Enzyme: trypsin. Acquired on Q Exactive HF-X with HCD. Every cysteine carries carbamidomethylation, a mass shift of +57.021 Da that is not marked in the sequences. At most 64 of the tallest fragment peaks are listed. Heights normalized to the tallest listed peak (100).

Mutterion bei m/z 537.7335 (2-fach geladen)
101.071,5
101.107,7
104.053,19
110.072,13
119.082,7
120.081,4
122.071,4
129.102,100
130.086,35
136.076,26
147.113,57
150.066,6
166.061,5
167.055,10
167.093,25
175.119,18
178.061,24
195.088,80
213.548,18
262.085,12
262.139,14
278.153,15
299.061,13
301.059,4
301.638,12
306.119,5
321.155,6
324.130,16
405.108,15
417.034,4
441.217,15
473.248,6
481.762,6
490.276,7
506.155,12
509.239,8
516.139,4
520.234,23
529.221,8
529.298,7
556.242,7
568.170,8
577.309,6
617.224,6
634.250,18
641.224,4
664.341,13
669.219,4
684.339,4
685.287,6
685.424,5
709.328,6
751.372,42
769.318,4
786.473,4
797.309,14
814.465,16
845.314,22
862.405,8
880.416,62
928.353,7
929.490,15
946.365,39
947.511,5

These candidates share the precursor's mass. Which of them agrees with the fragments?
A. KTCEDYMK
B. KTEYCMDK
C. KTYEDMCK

KTCEDYMK, labeled A. Matching b and y ions: 10 for A, 5 for B and 4 for C.

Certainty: almost certain, 99%
Fragment annotation: y1 (147.113) | y2 (278.153) | y3 (441.217) | y4 (556.242) | y5 (685.287) | y6 (845.314) | y7 (946.365) | b5 (634.250) | b6 (797.309) | b7 (928.353) | y1-H2O (129.102) | y1-NH3 (130.086) | b5-NH3 (617.224) | a1 (101.107) | a6 (769.318) | parent-NH3^2 (529.221) | int. CED (405.108) | int. TCED (506.155) | int. CEDY (568.170) | immonium M (104.053) | immonium Y (136.076)